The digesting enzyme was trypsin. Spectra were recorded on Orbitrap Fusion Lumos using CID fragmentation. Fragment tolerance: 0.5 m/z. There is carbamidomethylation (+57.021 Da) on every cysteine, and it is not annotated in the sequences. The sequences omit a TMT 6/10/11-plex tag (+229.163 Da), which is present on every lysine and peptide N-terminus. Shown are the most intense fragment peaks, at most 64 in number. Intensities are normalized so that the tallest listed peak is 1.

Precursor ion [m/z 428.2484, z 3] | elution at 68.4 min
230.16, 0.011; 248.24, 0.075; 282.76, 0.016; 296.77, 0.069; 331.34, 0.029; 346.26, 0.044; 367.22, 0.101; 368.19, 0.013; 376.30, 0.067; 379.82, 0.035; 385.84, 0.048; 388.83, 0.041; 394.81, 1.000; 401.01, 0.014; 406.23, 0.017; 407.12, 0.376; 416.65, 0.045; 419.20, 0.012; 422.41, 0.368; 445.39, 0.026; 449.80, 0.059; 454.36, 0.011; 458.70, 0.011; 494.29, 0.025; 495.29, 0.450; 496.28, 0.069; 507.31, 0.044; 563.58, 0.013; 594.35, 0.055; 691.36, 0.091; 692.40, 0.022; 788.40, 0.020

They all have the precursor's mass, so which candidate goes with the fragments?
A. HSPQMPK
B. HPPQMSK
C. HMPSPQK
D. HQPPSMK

HQPPSMK, listed as D.

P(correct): 99%
Marked peaks:
b2++ 248.24
b3++ 296.77
y4++ 346.26
b1 367.22
b1 M+1 368.19
y1 376.30
b5-H2O++ 379.82
y5-H2O++ 385.84
b5++ 388.83
y5++ 394.81
prec-H2O+++ 422.41
b6-H2O++ 445.39
y6-H2O++ 449.80
b2 495.29
b2 M+1 496.28
y2 507.31
y3 594.35
y4 691.36
y4 M+1 692.40
y5 788.40